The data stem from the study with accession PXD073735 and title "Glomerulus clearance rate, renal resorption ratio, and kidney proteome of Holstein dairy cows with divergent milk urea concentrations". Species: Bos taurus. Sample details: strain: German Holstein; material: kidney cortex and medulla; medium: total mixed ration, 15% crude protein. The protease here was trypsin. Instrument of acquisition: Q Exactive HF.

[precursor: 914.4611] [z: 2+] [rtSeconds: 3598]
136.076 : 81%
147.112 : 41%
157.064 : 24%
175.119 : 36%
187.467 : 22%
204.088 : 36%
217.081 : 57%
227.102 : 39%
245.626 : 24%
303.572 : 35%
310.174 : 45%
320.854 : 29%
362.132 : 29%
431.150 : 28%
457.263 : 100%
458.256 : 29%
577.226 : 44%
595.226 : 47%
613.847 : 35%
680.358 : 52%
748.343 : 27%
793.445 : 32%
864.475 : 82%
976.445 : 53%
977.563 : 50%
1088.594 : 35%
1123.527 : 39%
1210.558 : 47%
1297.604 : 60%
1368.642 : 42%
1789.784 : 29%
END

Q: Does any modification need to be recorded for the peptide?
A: No, none to report.

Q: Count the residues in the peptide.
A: The peptide has 15 residues.

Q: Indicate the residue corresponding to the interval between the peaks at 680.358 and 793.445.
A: Gap 113.087: leucine or isoleucine (L/I), residue mass 113.084.

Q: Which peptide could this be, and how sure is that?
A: ESYNTQQLAIEQLYK
Match probability: 99%

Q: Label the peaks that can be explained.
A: 136.076 -> immonium Y; 147.112 -> y1; 217.081 -> b2; 310.174 -> y2; 362.132 -> b3-H2O; 577.226 -> b5-H2O; 595.226 -> b5; 680.358 -> y5; 793.445 -> y6; 864.475 -> y7; 977.563 -> y8; 1088.594 -> y9-NH3

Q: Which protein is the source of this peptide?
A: Intersectin 2 (ITSN2, A0A3Q1M100), residues 653 to 667.

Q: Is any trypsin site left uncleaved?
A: Zero.

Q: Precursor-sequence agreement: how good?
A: Theoretical m/z = 914.4598, thus error = +1.4 ppm.

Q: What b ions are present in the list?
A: b2 and b5.